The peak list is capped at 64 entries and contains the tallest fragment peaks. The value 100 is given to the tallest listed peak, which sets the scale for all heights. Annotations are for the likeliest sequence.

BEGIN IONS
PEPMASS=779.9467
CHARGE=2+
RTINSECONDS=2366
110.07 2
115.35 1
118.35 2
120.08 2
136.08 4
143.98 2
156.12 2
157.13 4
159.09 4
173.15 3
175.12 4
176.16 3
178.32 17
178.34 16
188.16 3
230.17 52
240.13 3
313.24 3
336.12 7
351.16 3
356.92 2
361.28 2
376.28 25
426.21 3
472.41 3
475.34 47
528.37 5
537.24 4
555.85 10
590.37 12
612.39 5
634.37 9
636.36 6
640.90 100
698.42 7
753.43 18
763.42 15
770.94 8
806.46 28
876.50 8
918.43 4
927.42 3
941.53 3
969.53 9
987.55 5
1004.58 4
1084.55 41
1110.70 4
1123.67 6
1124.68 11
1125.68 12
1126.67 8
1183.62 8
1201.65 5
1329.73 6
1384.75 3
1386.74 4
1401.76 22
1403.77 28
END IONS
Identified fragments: y_1 376.28 | y_2 475.34 | y_3 590.37 | y_4 753.43 | y_5 1110.70 | y_5++ 555.85 | y_6++ 612.39 | y_7++ 640.90 | y_8++ 698.42 | b_3 336.12 | b_5 806.46 | b_6 969.53 | b_7 1084.55 | b_8 1183.62 | a_6 941.53 | prec-H2O++ 770.94 | internal GLK[TMT6plex] 528.37 | Imm-Y 136.08 | whole tag 230.17
Best match: YDGLK[TMT6plex]YDVK[TMT6plex]
Assignment confidence: secure
Modifications: a TMT 6/10/11-plex tag on K5 and a TMT 6/10/11-plex tag on K9
Chemical formula: C67[13C]8H117N13[15N]2O20
Precursor mass error: -1.3 ppm
Share of listed intensity explained: 61%
Backbone bonds with an ion: 8 of 8
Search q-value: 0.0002
Protein: Translin (TSN, Q15631)
Protein positions: 195-203
Observed mass: 1557.879 Da
Residues the ladder does not order: none

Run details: The sample material stems from Homo sapiens. Experimental condition: material: cultured cells. Digest: trypsin. The spectra come from Orbitrap Fusion Lumos, and fragmentation was by HCD.